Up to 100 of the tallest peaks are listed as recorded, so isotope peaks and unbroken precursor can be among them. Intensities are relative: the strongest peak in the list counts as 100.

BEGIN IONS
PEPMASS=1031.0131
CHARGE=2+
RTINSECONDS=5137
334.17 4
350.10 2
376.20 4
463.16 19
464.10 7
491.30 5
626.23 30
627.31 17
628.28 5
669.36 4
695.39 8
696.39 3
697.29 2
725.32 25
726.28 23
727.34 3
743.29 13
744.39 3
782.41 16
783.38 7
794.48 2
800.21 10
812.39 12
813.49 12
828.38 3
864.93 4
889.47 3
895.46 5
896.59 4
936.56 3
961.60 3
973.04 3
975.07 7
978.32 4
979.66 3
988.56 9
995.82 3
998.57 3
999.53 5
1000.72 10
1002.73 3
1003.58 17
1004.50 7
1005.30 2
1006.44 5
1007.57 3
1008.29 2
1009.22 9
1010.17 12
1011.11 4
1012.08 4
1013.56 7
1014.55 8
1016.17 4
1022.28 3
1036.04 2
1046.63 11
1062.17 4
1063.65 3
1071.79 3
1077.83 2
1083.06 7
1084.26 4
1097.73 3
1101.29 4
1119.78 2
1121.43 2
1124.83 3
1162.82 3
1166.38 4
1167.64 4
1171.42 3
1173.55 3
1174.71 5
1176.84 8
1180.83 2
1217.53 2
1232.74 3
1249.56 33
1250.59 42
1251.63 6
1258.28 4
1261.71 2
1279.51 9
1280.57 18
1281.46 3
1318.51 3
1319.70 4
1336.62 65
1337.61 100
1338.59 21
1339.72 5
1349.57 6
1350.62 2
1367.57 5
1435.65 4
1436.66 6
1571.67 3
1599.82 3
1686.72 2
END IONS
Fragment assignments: 334.17 b3+ | 376.20 y1+ | 463.16 b4+ | 464.10 b4+ isotope | 491.30 y2+ | 626.23 b5+ | 695.39 y4+ | 696.39 y4+ isotope | 725.32 b6+ | 782.41 y5+ | 783.38 y5+ isotope | 800.21 y12++ | 812.39 b7+ | 895.46 y6+ | 1249.56 y9+ | 1279.51 b11+ | 1319.70 y10-NH3+ | 1336.62 y10+ | 1349.57 b12-NH3+ | 1350.62 b12-NH3+ isotope
Top candidate: (+42.01)-AGYEYVSPEQLSGFDK(+229.16), almost certain, 99%
PTMs: acetylation on the N-terminus and a TMT 6/10/11-plex tag on K16 | Theoretical neutral mass: 2059.9941 Da | Mass error: +8.5 ppm | Residues the ladder does not order: A1-Y3, P8-Q10, G13-F14

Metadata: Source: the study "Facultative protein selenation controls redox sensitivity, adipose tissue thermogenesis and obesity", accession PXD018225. The sample was obtained from Mus musculus. Tissue homogenized with TCEP and iodoacetamide or NEM alkylation, LysC/trypsin digestion, C18 SPE; nanoLC C18 180 min gradient, data-dependent MS/MS on Orbitrap (Fusion/Velos), some experiments with TMT SPS-MS3 quantitation. Enzymatic digestion was performed using trypsin. MS/MS on LTQ Orbitrap Velos, fragmentation by CID. MS2 resolution: low (0.5 m/z tolerance).